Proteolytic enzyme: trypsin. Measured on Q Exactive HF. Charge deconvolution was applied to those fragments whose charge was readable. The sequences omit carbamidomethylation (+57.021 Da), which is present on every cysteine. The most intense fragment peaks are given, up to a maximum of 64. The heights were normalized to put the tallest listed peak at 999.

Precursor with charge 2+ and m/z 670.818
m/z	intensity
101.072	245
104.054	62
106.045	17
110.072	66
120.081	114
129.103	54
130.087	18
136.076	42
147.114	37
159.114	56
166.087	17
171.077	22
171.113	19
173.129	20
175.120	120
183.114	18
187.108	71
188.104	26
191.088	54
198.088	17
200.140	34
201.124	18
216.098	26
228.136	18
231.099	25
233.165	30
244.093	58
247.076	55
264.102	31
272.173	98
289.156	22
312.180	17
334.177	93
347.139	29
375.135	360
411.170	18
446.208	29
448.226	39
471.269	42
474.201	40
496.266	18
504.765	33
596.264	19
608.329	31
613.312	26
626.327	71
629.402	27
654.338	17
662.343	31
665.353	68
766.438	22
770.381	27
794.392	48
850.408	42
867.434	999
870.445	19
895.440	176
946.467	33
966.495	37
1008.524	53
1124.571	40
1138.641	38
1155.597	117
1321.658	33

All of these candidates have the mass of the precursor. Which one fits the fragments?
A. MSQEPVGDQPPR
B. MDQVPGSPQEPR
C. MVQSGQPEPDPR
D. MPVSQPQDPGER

Choice B (MDQVPGSPQEPR). The b and y ion matches total 3 for A, 9 for B, 5 for C and 1 for D.

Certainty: 99%
Labelled peaks: 175.120 is y1; 272.173 is y2; 626.327 is y5; 770.381 is y7; 867.434 is y8; 966.495 is y9; 247.076 is b2; 375.135 is b3; 474.201 is b4; 850.408 is y8-17; 347.139 is a3; 446.208 is a4; 200.140 is internal-QV-28; 216.098 is internal-DQ-28; 228.136 is internal-QV; 244.093 is internal-DQ; 101.072 is Q immonium; 104.054 is M immonium